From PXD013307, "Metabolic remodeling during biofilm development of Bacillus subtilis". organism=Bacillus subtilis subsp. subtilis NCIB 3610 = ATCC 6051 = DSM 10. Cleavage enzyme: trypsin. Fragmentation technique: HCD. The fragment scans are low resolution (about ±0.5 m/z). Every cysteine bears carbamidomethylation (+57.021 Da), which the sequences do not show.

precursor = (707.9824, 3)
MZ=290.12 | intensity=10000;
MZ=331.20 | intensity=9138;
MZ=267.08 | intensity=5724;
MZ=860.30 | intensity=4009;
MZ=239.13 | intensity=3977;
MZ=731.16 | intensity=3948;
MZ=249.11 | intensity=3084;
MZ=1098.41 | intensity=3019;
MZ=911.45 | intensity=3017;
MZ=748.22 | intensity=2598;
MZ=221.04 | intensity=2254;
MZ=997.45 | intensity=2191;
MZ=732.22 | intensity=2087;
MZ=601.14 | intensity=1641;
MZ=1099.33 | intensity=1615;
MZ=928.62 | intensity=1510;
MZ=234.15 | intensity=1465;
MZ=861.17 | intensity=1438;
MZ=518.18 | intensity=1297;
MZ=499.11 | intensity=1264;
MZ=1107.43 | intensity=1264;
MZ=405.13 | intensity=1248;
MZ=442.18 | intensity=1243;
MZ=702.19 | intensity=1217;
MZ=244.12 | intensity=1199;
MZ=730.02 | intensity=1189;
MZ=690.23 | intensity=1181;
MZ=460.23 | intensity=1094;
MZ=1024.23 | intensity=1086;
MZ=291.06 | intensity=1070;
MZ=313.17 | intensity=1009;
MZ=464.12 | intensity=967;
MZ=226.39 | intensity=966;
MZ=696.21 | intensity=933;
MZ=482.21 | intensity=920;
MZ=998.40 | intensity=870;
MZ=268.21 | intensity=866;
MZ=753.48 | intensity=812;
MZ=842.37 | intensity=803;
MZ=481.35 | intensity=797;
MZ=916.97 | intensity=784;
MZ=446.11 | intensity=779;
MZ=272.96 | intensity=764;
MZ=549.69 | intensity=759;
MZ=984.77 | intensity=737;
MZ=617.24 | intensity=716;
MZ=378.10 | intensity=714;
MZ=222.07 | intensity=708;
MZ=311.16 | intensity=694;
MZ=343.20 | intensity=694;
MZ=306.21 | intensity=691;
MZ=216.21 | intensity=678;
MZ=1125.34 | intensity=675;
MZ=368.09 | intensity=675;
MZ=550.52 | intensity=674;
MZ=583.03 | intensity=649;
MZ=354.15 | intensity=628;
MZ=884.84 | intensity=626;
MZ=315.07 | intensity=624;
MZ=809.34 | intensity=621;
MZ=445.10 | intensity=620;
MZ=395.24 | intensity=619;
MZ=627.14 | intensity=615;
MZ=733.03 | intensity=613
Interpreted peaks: 290.12: y2, 267.08: b2, 860.30: y7, 239.13: a2, 249.11: b2-H2O, 1098.41: y9, 911.45: b7, 748.22: b6, 997.45: y8, 601.14: b5, 1099.33: y9 M+1, 928.62: y15(2+), 861.17: y7 M+1, 518.18: y4, 499.11: y8(2+), 1107.43: b9-H2O, 405.13: y3, 702.19: p-H2O(3+), 1024.23: b8, 696.21: b11(2+), 998.40: y8 M+1, 753.48: b12(2+), 842.37: y7-H2O, 916.97: b15(2+), 549.69: y9(2+), 617.24: y5, 1125.34: b9, 354.15: b3, 884.84: y14(2+)
Peptide candidates: {"HESCSFYITHENVIDDR": "confident, 99%"}
Mass error: +1.5 ppm
Matched intensity: 57%
Bonds covered: 13 of 16
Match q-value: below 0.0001
Protein: Uroporphyrinogen-III C-methyltransferase (nasF, P42437)
Taxon: Bacillus subtilis
Measured neutral mass: 2120.925 Da